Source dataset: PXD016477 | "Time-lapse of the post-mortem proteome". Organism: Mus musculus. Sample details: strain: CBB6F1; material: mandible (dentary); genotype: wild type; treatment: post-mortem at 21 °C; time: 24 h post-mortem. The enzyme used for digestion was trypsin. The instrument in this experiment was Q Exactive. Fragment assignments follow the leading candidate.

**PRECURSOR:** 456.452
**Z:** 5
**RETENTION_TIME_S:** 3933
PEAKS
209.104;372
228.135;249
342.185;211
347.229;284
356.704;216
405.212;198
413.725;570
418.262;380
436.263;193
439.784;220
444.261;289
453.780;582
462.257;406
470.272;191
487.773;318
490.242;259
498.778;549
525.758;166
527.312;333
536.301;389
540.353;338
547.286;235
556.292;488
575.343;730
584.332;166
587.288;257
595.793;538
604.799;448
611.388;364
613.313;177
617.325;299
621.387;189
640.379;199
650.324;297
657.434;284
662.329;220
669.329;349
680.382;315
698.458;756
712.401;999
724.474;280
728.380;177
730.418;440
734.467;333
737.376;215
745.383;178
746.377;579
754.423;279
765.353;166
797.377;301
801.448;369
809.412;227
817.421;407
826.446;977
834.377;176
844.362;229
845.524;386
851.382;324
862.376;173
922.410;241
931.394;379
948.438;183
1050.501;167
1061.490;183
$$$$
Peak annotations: 209.104 is b2 | 228.135 is internal LN | 347.229 is y3 | 356.704 is y6^2+ | 405.212 is y7-NH3^2+ | 413.725 is y7^2+ | 418.262 is b8^2+ | 453.780 is b9^2+ | 462.257 is y4 | 470.272 is y8^2+ | 498.778 is y9^2+ | 527.312 is b10^2+ | 547.286 is y10-H2O^2+ | 556.292 is y10^2+ | 575.343 is y5 | 584.332 is b11^2+ | 604.799 is y11-NH3^2+ | 613.313 is y11^2+ | 621.387 is b6 | 712.401 is y6 | 734.467 is b7 | 809.412 is y7-NH3 | 826.446 is y7
First choice: AHGKKVITAFNDGLNHLDSLK
How sure: firm
Theoretical neutral mass: 2277.2230 Da | Matched intensity: 43% | Cleavages seen: 14 of 20 | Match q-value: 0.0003 | Measured neutral mass: 2277.224 Da